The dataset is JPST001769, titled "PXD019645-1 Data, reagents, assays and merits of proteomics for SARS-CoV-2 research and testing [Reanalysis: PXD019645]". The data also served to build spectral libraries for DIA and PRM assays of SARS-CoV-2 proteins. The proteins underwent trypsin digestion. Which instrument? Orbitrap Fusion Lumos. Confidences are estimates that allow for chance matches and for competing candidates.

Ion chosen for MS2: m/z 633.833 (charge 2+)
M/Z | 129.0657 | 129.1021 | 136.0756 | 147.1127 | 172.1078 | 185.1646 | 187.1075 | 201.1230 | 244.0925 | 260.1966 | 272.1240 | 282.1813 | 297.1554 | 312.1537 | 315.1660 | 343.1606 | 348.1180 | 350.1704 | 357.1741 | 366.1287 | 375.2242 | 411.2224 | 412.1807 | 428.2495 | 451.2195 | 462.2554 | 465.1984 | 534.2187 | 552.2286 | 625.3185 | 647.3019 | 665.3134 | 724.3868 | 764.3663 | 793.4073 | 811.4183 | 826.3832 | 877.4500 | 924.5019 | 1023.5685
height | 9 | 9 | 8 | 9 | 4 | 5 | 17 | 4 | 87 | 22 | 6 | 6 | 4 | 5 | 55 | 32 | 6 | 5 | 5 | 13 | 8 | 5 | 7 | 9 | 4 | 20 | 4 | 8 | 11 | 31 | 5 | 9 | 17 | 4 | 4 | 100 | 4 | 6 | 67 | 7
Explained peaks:
b2: 129.0657
y1-H2O: 129.1021
Imm-Y: 136.0756
y1: 147.1127
int. SV: 187.1075
int. IS: 201.1230
b3: 244.0925
y2: 260.1966
int. GDV: 272.1240
a4: 315.1660
b4: 343.1606
int. YSD-H2O: 348.1180
int. SVY: 350.1704
int. YSD: 366.1287
y3: 375.2242
y4: 462.2554
int. VYSD: 465.1984
y5: 625.3185
y6: 724.3868
y7-H2O: 793.4073
y7: 811.4183
y8: 924.5019
y9: 1023.5685
Leading candidate: AGDVISVYSDIK
Est. probability: 99%
Chemical formula: C56H91N13O20 | Theoretical neutral mass: 1265.6503 Da | Matched intensity: 84% | Backbone bonds with an ion: 10 of 11 | Neutral mass: 1265.651 Da | Stretches of unproven order: A1-G2